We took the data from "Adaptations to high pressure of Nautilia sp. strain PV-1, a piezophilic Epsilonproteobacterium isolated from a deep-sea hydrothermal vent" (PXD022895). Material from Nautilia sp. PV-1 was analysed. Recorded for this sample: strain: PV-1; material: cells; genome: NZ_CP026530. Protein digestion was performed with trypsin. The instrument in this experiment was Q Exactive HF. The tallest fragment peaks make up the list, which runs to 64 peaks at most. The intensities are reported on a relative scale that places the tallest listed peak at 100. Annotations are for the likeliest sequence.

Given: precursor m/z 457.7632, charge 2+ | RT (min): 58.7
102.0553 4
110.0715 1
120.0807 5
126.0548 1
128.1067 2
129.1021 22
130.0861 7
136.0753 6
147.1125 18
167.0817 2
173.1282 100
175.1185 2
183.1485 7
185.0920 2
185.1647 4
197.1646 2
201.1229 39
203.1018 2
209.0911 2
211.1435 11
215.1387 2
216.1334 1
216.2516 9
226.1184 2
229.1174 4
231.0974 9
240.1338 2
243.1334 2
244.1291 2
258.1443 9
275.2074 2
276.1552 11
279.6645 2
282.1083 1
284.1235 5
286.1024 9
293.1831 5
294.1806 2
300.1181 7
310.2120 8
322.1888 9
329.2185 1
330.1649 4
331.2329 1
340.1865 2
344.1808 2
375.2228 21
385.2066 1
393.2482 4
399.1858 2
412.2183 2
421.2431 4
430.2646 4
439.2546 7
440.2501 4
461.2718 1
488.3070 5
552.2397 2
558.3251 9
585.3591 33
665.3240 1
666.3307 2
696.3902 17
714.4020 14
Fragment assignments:
mz,ion
102.0553,imm(E)
129.1021,y1-H2O
130.0861,y1-NH3
147.1125,y1
173.1282,a2
183.1485,internal-PI-CO
201.1229,b2
211.1435,internal-PI
215.1387,internal-LE-CO
229.1174,internal-VE
243.1334,internal-LE
258.1443,y2-H2O
276.1552,y2
293.1831,y5++
310.2120,internal-PIV
330.1649,b3
340.1865,internal-LEP
375.2228,y3
439.2546,internal-EPIV
488.3070,y4
585.3591,y5
696.3902,y6-H2O
714.4020,y6
Peptide call: SLEPIVEK
Assignment confidence: firm
Chemical formula: C41H71N9O14; Monoisotopic mass: 913.5120 Da; Intensity explained: 73%; Cleavages seen: 6 of 7; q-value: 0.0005; Protein match: Peptide chain release factor 1 (prfA, B9L5Z9); Position in protein: 41-48; Precursor neutral mass: 913.512 Da; Order not fixed by the main ion series: S1-L2